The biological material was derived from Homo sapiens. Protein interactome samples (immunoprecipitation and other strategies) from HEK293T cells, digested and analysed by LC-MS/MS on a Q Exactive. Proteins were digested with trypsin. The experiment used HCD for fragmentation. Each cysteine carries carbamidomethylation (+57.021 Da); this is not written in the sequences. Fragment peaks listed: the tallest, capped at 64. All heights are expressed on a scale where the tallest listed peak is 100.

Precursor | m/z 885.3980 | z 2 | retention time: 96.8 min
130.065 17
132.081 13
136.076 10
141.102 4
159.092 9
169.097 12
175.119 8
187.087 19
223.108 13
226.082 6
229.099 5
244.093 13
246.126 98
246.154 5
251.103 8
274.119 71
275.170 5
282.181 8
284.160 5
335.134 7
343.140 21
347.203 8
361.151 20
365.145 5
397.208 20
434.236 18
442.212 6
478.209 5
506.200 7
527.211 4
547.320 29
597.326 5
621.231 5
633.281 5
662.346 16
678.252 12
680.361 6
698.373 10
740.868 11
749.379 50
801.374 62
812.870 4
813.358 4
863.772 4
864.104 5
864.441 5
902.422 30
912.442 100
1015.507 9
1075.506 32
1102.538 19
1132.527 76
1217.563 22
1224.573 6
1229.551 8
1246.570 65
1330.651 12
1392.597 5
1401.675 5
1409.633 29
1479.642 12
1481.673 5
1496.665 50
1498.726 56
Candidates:
- SWSYNGYYSDLSTAR, 99%
Modified residues: none
Molecular formula: C79H108N20O27
Error: +6.9 ppm
Share of listed intensity explained: 65%
Cleavages seen: 13 of 14
Source protein: NK-tumor recognition protein (NKTR, P30414)
Position in protein: 408-422
Taxon: Homo sapiens
Neutral mass: 1768.781 Da
Order not shown by the fragments: S1-W2
Matched peaks:
y8	912.442
a2	246.126
y10	1132.527
b2	274.119
y11	1246.570
y13	1496.665
y7	749.379
y9	1075.506
y12	1409.633
y5	547.320
b3-H2O	343.140
b3	361.151
y4	434.236
y6	662.346
int. SY-CO	223.108
y13-NH3	1479.642
b6-NH3	678.252
imm(Y)	136.076
imm(W)	159.092
y11-NH3	1229.551
y1	175.119
y3	347.203
int. SY	251.103
b4-H2O	506.200
int. YNG	335.134
y12-NH3	1392.597
b5-NH3	621.231
int. SYN	365.145
y2	246.154